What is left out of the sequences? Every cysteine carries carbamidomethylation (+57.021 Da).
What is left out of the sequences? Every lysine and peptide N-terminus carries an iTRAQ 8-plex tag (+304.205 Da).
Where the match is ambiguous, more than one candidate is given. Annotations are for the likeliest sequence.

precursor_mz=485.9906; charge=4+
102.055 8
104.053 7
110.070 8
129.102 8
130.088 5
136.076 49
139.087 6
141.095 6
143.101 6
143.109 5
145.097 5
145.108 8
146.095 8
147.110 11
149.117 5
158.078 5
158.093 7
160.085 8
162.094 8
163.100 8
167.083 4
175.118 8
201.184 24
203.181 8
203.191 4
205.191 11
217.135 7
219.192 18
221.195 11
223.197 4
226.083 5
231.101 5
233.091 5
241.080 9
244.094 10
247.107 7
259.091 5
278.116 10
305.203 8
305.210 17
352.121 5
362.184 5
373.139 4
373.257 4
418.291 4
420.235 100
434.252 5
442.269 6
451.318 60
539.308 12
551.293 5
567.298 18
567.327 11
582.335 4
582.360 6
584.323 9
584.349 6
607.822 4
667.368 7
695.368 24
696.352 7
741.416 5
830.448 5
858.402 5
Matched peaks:
451.318 → y1
582.360 → y2
420.235 → b1
567.298 → b2
695.368 → b3
539.308 → a2
667.368 → a3
226.083 → int NE-H2O
241.080 → int EE-H2O
244.094 → int NE
259.091 → int EE
278.116 → int YN
102.055 → imm E
104.053 → imm M
136.076 → imm Y
Hits:
  DFQYNEEEMK	0.99
Mods: only the fixed ones | Formula: C71[13C]14H129N19[15N]2O28S | Theoretical neutral mass: 1939.9447 Da | Explained intensity: 48% | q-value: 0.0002 | Protein match: V-type proton ATPase subunit C (ATP6V1C1, A0ABI7Y5Y2) | Species: Felis catus | Order taken from the database: Y4-E8

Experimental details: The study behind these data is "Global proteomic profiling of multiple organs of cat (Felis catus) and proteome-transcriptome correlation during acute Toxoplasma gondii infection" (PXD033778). Sampled organism(s): Felis catus. Proteolysis was carried out with trypsin. Instrument used: TripleTOF 5600.